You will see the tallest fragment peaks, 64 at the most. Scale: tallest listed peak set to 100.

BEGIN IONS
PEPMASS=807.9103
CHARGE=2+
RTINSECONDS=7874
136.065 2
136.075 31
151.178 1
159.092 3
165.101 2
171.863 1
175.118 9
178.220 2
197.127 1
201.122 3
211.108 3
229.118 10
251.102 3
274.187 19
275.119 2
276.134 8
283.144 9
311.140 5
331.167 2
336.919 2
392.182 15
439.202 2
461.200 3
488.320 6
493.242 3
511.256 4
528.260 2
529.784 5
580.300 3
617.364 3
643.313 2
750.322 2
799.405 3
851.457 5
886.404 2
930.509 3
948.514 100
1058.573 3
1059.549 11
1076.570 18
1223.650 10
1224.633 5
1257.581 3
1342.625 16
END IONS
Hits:
1. LDYFQPSFESLIR, 0.99
Molecular formula: C76H111N17O22
Monoisotopic mass: 1613.8090 Da
Error: -1.8 ppm
Matched intensity: 75%
Bonds covered: 8 of 12
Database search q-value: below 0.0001
Measured neutral mass: 1613.806 Da
Annotation: 175.118: y1, 488.320: y4, 617.364: y5, 851.457: y7, 948.514: y8, 1076.570: y9, 1223.650: y10, 229.118: b2, 392.182: b3, 930.509: y8-H2O, 1058.573: y9-H2O, 1059.549: y9-NH3, 529.784: y9-H2O 2+, 211.108: b2-H2O, 201.122: a2, 799.405: p-NH3 2+, 276.134: int(FQ), 283.144: int(YF-CO), 311.140: int(YF), 461.200: int(PSFE), 136.075: Imm-Y

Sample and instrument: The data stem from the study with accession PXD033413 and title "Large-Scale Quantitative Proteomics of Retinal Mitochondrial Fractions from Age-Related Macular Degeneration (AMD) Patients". In terms of species, the sample is from Homo sapiens. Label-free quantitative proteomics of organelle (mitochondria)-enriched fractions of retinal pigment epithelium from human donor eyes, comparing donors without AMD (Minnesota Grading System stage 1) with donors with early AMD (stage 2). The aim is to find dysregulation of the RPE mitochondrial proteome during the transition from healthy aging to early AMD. Sample details: material: retinal pigment epithelium, organelle-enriched fraction; clinical group: no AMD (Minnesota Grading System stage 1). Digest: trypsin. Mass spectrometer: Orbitrap Fusion Lumos.